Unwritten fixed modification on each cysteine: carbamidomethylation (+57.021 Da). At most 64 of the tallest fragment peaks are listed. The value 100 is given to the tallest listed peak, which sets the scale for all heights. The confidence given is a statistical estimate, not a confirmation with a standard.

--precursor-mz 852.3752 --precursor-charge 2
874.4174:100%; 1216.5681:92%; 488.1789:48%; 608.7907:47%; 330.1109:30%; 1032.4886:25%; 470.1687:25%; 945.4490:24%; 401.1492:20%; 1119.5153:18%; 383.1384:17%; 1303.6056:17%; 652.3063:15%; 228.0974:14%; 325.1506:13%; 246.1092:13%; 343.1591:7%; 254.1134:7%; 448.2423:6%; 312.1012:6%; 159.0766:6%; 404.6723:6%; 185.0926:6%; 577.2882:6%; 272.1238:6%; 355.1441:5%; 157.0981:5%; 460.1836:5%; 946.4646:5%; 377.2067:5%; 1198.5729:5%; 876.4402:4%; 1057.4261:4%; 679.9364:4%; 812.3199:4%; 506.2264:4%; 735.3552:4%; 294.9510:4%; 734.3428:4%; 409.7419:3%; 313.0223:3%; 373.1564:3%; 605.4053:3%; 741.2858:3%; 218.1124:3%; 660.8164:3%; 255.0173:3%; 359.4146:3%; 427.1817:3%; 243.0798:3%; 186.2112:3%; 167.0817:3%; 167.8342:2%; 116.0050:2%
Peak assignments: 157.0981 int(SP-CO); 159.0766 int(SA); 167.0817 int(SP-H2O); 185.0926 int(SP); 228.0974 int(SAS-H2O); 243.0798 b2; 246.1092 int(SAS); 254.1134 int(SPS-H2O); 272.1238 int(SPS); 312.1012 b3-H2O; 330.1109 b3; 343.1591 int(SASP); 373.1564 a4; 377.2067 y3; 383.1384 b4-H2O; 401.1492 b4; 427.1817 int(PAEE); 448.2423 y4; 460.1836 a5; 470.1687 b5-H2O; 488.1789 b5; 577.2882 y5; 608.7907 y12²⁺; 652.3063 y13²⁺; 741.2858 b8-H2O; 812.3199 b9-H2O; 874.4174 y8; 945.4490 y9; 1032.4886 y10; 1119.5153 y11; 1198.5729 y12-H2O; 1216.5681 y12; 1303.6056 y13
Possible sequences:
1. [Gln->pyro-Glu]-QMSASPSSAPAEEATEK	almost certain, 99%
Stretches of unproven order: Q1-M2, P10-E12, T15-K17

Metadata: Material from Homo sapiens was analysed. Fragmentation by HCD.